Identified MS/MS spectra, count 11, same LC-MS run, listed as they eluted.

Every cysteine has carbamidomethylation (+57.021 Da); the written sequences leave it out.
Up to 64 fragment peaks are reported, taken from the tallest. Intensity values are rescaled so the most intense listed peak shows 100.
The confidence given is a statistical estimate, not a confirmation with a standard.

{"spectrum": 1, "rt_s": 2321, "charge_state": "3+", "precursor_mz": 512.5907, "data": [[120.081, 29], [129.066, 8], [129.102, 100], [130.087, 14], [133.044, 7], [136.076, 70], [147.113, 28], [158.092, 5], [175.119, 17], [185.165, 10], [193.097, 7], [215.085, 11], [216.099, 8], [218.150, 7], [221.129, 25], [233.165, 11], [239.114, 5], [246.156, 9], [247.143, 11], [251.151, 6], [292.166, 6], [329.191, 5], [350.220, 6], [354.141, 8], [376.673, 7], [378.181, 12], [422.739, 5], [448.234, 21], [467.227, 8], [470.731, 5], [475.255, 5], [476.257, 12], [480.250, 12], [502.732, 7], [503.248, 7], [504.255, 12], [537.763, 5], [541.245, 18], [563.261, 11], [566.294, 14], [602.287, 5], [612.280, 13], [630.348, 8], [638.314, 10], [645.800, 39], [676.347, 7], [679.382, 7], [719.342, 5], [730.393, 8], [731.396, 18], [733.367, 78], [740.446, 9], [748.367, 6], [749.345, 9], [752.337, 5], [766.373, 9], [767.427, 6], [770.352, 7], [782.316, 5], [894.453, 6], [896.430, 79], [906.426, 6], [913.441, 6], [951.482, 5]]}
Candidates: {"VIHTDLSGTAYCAK": "secure, 99%"}
Calculated mass: 1534.7450 Da
Peak identities: 129.102 y1-18, 136.076 Y immonium, 147.113 y1, 541.245 y4, 130.087 y1-17, 566.294 b5, 612.280 y5, 378.181 y3, 185.165 a2, 354.141 internal HTD, 467.227 internal IHTD, 770.352 y7, 376.673 y7-18^2, 133.044 C(cam) immonium, 218.150 y2, 679.382 b6, 350.220 b3, 752.337 y7-18

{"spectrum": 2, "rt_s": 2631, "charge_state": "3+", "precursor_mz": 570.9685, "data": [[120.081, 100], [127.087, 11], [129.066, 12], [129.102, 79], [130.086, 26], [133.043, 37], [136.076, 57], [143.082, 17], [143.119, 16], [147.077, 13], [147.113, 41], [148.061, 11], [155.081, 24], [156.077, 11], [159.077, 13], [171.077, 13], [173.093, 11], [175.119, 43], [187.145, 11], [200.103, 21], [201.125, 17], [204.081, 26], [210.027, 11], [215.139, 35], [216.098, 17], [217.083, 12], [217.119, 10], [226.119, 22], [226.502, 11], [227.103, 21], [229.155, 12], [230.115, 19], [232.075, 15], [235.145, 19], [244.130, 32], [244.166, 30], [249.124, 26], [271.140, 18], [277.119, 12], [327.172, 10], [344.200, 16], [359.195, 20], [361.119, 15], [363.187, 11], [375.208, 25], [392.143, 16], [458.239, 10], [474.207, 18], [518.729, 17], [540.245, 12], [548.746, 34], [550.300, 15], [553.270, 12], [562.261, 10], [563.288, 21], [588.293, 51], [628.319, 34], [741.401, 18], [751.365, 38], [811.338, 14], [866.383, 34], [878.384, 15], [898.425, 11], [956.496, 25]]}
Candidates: {"AAQAQATLSQLGAHTSR": "probable, 90%"}
Calculated mass: 1709.8809 Da
Peak identities: 175.119 y1, 628.319 y6, 956.496 y9, 271.140 b3, 741.401 y7, 143.082 b2

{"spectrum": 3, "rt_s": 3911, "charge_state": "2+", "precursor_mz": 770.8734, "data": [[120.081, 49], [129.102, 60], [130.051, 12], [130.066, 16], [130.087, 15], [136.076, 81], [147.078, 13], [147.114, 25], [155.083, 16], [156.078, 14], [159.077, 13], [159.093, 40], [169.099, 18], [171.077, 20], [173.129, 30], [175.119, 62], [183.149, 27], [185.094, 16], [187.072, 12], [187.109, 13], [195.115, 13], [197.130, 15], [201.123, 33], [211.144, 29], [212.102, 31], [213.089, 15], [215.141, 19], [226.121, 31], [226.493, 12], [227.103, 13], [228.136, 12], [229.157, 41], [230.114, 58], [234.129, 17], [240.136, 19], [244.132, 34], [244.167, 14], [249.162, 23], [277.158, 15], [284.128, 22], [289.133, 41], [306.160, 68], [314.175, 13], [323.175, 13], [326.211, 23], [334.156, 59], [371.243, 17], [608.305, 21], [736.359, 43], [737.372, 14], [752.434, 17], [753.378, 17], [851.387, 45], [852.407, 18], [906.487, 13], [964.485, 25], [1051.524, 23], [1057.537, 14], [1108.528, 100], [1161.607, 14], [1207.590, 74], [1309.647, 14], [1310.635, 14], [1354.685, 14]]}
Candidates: {"WFVGSIDQGTTSSR": "secure, 99%"}
Calculated mass: 1539.7318 Da
Peak identities: 1108.528 y11, 1207.590 y12, 306.160 a2, 175.119 y1, 334.156 b2, 120.081 F immonium, 851.387 y8, 736.359 y7, 159.093 W immonium, 244.132 internal VGS, 226.121 internal VGS-18, 964.485 y9, 608.305 y6

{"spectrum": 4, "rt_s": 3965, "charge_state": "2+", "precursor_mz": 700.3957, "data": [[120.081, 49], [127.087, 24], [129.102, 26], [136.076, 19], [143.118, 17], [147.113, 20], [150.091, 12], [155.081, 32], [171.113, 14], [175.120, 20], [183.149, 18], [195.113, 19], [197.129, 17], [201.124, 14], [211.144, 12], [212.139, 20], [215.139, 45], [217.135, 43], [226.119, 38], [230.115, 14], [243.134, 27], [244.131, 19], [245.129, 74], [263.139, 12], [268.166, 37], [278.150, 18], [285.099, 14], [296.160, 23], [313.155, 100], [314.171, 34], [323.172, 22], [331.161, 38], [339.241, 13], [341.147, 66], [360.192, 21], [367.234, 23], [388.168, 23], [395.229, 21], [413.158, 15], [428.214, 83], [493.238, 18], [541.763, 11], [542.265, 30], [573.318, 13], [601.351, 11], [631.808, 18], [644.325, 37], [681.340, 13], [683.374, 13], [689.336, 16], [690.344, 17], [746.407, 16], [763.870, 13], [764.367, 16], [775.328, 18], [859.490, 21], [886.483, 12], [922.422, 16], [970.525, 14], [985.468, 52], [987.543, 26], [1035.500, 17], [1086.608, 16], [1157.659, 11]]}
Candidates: {"ELAVQIQQEITK": "secure, 99%"}
Calculated mass: 1398.7718 Da
Peak identities: 215.139 a2, 314.171 b3, 243.134 b2, 129.102 y1-18, 987.543 y8, 296.160 b3-18, 859.490 y7, 395.229 b4-18, 147.113 y1, 1086.608 y9, 746.407 y6, 970.525 y8-17, 1157.659 y10

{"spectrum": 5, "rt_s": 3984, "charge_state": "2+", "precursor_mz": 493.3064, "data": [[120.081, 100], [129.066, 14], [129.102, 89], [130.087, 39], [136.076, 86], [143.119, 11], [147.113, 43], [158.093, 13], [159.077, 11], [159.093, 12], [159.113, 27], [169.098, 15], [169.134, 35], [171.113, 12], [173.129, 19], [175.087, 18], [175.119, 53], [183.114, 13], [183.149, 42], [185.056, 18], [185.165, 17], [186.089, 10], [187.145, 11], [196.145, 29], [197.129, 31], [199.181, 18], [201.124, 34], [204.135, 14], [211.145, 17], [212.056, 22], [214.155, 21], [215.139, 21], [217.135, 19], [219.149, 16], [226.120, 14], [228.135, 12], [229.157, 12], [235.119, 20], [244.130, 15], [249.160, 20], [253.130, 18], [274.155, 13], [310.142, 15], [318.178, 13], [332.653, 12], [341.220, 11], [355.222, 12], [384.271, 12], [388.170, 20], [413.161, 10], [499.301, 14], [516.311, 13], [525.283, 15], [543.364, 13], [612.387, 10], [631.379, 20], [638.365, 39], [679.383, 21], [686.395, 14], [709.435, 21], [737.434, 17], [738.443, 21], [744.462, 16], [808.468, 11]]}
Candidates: {"QILSILNGK": "probable, 85%", "something unlisted": "outside chance, 15%"}
Calculated mass: 984.5968 Da
Peak identities: 129.102 y1-18, 147.113 y1, 130.087 y1-17, 214.155 a2, 631.379 y6, 744.462 y7, 204.135 y2, 318.178 y3

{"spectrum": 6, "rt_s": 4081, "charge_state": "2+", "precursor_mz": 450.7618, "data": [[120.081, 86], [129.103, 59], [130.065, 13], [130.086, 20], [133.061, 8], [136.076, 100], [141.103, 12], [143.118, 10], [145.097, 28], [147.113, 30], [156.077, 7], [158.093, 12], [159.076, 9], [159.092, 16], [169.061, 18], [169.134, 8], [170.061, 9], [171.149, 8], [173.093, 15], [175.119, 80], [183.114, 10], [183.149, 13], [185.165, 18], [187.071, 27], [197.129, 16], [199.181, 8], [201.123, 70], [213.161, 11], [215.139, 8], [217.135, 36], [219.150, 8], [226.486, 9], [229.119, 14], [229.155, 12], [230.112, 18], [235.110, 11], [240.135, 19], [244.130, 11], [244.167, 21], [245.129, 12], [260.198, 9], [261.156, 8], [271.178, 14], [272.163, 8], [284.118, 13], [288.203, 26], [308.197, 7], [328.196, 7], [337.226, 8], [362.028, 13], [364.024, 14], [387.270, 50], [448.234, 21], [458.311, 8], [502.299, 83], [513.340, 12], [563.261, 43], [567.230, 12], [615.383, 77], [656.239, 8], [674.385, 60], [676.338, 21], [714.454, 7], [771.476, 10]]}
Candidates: {"EGVLDVLR": "secure, 99%"}
Calculated mass: 899.5076 Da
Peak identities: 502.299 y4, 175.119 y1, 615.383 y5, 387.270 y3, 187.071 b2, 288.203 y2, 169.061 b2-18, 271.178 y2-17, 158.093 y1-17, 771.476 y7, 159.076 a2, 714.454 y6, 308.197 y5^2

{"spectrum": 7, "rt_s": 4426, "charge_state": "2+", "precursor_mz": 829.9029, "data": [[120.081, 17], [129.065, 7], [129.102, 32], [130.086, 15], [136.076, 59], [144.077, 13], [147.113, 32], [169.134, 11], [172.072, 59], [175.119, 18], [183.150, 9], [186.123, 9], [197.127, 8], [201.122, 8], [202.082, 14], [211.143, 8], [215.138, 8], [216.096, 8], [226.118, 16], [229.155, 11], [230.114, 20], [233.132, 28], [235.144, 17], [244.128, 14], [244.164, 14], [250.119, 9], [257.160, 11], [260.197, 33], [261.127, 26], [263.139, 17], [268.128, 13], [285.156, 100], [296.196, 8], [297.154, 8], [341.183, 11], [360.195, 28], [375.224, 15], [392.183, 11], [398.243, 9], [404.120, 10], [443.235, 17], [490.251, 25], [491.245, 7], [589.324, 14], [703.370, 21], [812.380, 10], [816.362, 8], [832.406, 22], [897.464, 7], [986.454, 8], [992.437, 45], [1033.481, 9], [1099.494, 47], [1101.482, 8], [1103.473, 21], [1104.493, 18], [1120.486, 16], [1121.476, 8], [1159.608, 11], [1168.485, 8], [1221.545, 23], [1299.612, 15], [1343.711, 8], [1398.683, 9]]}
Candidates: {"M(+15.99)LVTVPADYEETFK": "probable, 90%"}
Calculated mass: 1657.7909 Da
Peak identities: 136.076 Y immonium, 1099.494 y9, 129.102 y1-18, 147.113 y1, 233.132 a2, 360.195 b3, 261.127 b2, 120.081 F immonium, 443.235 b4-18, 1299.612 y11, 130.086 y1-17, 1398.683 y12, 197.127 b2-64, 296.196 b3-64

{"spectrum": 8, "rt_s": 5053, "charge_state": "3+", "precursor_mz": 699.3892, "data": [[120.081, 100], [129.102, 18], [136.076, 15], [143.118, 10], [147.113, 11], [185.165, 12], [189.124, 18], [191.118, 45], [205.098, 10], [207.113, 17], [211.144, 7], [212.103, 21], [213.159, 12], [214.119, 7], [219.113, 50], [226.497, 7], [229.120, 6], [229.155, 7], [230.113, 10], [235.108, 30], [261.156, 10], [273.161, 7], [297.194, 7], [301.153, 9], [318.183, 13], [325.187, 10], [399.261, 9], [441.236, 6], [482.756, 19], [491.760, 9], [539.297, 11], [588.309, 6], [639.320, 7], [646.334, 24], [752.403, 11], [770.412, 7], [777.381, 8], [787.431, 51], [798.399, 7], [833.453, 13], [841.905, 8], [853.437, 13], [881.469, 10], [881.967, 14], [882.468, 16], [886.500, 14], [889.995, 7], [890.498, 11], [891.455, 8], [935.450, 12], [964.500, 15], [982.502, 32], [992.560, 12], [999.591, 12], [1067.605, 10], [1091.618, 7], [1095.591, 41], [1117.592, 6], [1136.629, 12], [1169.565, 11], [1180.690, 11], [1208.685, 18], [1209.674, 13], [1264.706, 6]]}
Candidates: {"FAVNSTIVQHLVPTSQLNK": "secure, 99%"}
Calculated mass: 2095.1426 Da
Peak identities: 120.081 F immonium, 787.431 y7, 219.113 b2, 191.118 a2, 129.102 y1-18, 882.468 y16-17^2+2i, 886.500 y8, 881.967 y16-17^2+i, 853.437 b16-17^2, 318.183 b3, 999.591 y9, 1136.629 y10, 890.498 y16^2+i, 147.113 y1, 881.469 y16-17^2, 261.156 y2, 301.153 internal VNS, 889.995 y16^2, 770.412 y7-17, 1264.706 y11

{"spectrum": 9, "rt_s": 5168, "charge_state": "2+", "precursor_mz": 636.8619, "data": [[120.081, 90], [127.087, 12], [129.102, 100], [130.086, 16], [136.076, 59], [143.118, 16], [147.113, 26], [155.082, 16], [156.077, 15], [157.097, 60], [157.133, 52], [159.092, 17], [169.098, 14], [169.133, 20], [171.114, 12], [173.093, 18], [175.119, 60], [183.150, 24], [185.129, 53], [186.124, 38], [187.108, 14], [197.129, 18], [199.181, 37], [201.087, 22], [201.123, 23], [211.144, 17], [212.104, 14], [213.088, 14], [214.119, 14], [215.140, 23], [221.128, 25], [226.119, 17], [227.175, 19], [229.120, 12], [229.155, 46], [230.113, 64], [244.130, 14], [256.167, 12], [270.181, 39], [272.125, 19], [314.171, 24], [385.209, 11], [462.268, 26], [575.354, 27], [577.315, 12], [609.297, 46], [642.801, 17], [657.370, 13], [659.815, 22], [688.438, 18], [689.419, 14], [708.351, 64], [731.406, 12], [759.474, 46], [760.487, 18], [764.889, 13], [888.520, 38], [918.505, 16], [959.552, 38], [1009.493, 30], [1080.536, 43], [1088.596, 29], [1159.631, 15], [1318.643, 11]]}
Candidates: {"LAEAEALISSLR": "secure, 99%"}
Calculated mass: 1271.7085 Da
Peak identities: 175.119 y1, 185.129 b2, 157.133 a2, 759.474 y7, 959.552 y9, 888.520 y8, 1088.596 y10, 575.354 y5, 462.268 y4, 314.171 b3, 272.125 internal AEA, 688.438 y6, 1159.631 y11, 385.209 b4

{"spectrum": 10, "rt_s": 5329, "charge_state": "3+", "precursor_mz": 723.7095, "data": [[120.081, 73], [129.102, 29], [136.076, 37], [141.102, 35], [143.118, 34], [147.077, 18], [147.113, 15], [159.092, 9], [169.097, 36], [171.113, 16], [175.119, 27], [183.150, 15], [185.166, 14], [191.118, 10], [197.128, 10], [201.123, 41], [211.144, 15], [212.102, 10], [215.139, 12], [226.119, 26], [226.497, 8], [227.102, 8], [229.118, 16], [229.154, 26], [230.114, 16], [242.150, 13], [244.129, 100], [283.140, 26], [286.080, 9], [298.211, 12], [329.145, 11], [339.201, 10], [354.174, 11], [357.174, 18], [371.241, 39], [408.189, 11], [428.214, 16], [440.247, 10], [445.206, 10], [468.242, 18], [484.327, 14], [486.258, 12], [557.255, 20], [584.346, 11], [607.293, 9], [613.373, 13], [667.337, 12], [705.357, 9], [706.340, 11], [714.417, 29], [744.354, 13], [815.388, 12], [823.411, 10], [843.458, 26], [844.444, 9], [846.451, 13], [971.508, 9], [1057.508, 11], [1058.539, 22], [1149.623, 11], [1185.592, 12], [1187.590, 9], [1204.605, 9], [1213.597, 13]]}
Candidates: {"AVPANAATFLGVELAHQAM(+15.99)NK": "secure, 99%"}
Calculated mass: 2168.1048 Da
Peak identities: 244.129 y2-17, 120.081 F immonium, 143.118 a2, 129.102 y1-18, 283.140 internal PAN, 171.113 b2, 147.113 y1, 744.354 y6, 1213.597 y11, 815.388 y7, 408.189 y3, 1057.508 y9, 354.174 internal PANA, 339.201 b4, 823.411 y15^2, 607.293 y5

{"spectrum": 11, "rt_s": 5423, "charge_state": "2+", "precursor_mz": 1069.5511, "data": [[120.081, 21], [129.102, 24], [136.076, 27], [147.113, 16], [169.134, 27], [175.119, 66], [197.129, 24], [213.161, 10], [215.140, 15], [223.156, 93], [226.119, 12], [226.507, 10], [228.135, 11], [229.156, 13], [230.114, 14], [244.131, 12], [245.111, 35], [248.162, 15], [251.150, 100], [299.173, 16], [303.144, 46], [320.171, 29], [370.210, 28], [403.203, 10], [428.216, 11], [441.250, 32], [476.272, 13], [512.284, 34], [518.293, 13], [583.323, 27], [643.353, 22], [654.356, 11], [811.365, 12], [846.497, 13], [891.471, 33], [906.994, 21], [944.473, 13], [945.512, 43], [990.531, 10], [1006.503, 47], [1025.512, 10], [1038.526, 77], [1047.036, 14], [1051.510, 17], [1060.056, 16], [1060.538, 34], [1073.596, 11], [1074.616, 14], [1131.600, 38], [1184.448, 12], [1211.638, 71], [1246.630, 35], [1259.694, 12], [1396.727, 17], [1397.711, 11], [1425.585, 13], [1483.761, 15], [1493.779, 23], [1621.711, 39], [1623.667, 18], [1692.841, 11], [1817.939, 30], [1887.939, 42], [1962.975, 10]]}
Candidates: {"HLPVMDENQDISGILDITK": "probable, 85%", "something unlisted": "outside chance, 15%"}
Calculated mass: 2137.0725 Da
Peak identities: 251.150 b2, 223.156 a2, 1887.939 y17, 1060.538 precursor-18^2, 441.250 internal LPVM, 129.102 y1-18, 147.113 y1, 248.162 y2, 476.272 y4, 944.473 y17^2, 846.497 y8
Probable co-eluting peptide: YRPVFLDDIVGNTETIER (2+), giving 175.119 y1, 320.171 b2, 518.293 y4, 891.471 b7, 1006.503 b8, 1131.600 y10, 1246.630 y11, 1817.939 y16, 1962.975 b17

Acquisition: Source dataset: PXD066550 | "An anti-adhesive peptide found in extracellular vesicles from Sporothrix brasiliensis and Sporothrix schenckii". The analysed material came from Sporothrix sp. Protein digestion was performed with trypsin. These are HCD spectra acquired on Orbitrap Exploris 480.